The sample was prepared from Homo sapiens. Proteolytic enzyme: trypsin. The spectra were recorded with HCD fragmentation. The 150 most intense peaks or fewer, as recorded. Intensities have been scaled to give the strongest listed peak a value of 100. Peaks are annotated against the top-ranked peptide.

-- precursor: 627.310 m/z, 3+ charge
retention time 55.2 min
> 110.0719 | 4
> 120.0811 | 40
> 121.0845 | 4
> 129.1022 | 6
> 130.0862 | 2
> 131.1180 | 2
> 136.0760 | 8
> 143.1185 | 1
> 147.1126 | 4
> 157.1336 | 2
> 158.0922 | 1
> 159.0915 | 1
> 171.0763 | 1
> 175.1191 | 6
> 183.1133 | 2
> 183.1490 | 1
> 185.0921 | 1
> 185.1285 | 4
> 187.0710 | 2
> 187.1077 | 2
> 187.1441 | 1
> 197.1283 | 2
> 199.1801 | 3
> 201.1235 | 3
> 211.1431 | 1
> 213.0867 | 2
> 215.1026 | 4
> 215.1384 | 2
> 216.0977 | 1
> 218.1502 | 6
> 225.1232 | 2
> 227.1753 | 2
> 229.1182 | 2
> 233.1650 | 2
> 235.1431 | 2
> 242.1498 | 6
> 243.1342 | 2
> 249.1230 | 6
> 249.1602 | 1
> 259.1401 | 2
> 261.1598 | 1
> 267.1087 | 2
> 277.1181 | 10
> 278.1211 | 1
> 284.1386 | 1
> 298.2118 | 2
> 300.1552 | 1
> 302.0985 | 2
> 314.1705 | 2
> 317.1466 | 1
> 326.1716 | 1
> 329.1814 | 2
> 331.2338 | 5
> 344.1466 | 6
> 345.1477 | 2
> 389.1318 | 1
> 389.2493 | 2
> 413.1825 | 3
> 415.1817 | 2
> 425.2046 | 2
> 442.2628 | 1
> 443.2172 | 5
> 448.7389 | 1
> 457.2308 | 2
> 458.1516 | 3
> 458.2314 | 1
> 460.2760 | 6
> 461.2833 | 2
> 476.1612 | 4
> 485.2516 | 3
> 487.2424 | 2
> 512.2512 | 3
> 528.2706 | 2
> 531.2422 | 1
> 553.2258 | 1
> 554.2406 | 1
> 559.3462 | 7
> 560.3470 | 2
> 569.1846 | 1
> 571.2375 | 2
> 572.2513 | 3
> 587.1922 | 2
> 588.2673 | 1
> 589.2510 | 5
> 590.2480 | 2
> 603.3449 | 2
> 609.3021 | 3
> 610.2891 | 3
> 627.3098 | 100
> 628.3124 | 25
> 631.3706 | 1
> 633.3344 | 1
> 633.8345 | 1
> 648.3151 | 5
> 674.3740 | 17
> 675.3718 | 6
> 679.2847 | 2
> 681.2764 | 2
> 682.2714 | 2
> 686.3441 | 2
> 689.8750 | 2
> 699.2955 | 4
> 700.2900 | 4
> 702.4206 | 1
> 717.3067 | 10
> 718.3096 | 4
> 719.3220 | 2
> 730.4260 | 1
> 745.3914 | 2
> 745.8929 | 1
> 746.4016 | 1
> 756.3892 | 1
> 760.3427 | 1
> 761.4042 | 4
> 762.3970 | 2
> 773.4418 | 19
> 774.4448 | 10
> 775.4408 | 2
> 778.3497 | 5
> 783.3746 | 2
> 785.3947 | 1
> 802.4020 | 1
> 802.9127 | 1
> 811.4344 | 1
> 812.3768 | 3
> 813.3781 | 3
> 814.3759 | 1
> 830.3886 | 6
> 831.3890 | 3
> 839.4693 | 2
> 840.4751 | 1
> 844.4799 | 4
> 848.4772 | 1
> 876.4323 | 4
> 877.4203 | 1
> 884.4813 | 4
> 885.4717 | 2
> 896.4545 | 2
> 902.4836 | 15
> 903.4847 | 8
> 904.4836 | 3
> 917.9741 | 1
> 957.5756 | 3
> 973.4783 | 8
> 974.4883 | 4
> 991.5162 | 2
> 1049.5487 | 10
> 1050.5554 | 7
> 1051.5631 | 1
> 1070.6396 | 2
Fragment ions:
mz,ion
147.1126,y1+
218.1502,y2+
331.2338,y3+
460.2760,y4+
559.3462,y5+
674.3740,y6+
773.4418,y7+
902.4836,y8+
1049.5487,y9+
242.1498,b2+
329.1814,b3+
531.2422,b5+
588.2673,b6+
717.3067,b7+
830.3886,b8+
129.1022,y1-H2O+
130.0862,y1-NH3+
201.1235,y2-NH3+
442.2628,y4-H2O+
225.1232,b2-NH3+
571.2375,b6-NH3+
699.2955,b7-H2O+
812.3768,b8-H2O+
157.1336,internal IA-CO
185.1285,internal IA
187.0710,internal GE
187.1077,internal VD-CO
215.1026,internal VD
215.1384,internal EI-CO
216.0977,internal QS
229.1182,internal EV
233.1650,internal IF-CO
243.1342,internal EI
249.1230,internal FE-CO
261.1598,internal IF
277.1181,internal FE
300.1552,internal GEI
302.0985,internal DGE
314.1705,internal VDV
344.1466,internal EVD
389.1318,internal SDGE
415.1817,internal DGEI
457.2308,internal DVEI
120.0811,Imm-F
121.0845,Imm-F iso1
278.1211,internal FE iso1
345.1477,internal EVD iso1
458.2314,internal DVEI iso1
461.2833,y4+ iso1
560.3470,y5+ iso1
675.3718,y6+ iso1
718.3096,b7+ iso1
774.4448,y7+ iso1
813.3781,b8-H2O+ iso1
814.3759,b8-H2O+ iso2
831.3890,b8+ iso1
903.4847,y8+ iso1
904.4836,y8+ iso2
1050.5554,y9+ iso1
1051.5631,y9+ iso2
ID: LQSSDGEIFEVDVEIAK picked at isotope +1
Reliability: fairly confident
Modified residues: none | Elemental formula: C82H131N19O31 | Theoretical neutral mass: 1877.9258 Da | Matched intensity: 48% | Neutral mass: 1878.908 Da (M+1 peak) | Residues the ladder does not order: L1-Q2, S4-D5